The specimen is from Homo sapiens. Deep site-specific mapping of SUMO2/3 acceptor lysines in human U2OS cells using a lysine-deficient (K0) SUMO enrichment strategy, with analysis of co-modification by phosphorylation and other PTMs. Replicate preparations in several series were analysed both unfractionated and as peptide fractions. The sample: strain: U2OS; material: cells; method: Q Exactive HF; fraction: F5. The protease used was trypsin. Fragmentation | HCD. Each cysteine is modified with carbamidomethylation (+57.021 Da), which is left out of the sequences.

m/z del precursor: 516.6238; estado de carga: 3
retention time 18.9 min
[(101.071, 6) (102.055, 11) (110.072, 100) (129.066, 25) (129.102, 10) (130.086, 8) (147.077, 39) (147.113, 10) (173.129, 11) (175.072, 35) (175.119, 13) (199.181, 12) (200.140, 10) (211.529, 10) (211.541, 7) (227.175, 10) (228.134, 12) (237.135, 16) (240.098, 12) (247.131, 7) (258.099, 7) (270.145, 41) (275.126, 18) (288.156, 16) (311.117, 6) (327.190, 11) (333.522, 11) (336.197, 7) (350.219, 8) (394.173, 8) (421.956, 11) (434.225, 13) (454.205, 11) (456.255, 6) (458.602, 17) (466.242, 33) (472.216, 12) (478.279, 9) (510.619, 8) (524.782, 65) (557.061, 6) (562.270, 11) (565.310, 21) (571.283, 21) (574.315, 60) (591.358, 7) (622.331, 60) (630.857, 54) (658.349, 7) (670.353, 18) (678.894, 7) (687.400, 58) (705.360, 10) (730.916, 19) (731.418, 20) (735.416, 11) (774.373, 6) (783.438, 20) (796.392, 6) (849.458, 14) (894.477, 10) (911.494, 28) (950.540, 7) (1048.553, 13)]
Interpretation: SSLIVHQIVHTGEK (99%)
Formula: C68H114N20O21 | Precursor error: +1.8 ppm | Share of listed intensity explained: 67% | Source protein: Endothelial zinc finger protein induced by tumor necrosis factor alpha (ZNF71, Q9NQZ8) | Order taken from the database: T11-E13
Identified fragments: {"y1": 147.113, "y4": 434.225, "y5": 571.283, "y6": 670.353, "y7": 783.438, "y8": 911.494, "y8(2+)": 456.255, "y9": 1048.553, "y9(2+)": 524.782, "y10(2+)": 574.315, "y11(2+)": 630.857, "y12(2+)": 687.400, "y12(3+)": 458.602, "y13(2+)": 730.916, "b2": 175.072, "b3": 288.156, "y1-H2O": 129.102, "y1-NH3": 130.086, "y8-NH3": 894.477, "y10-H2O(2+)": 565.310, "b3-H2O": 270.145, "a2": 147.077, "p-H2O(3+)": 510.619, "LI-CO internal": 199.181, "LI internal": 227.175, "VH internal": 237.135, "IVH internal": 350.219, "IVHQ internal": 478.279, "immonium Q": 101.071, "immonium E": 102.055, "immonium H": 110.072, "y13(2+) isotope": 731.418}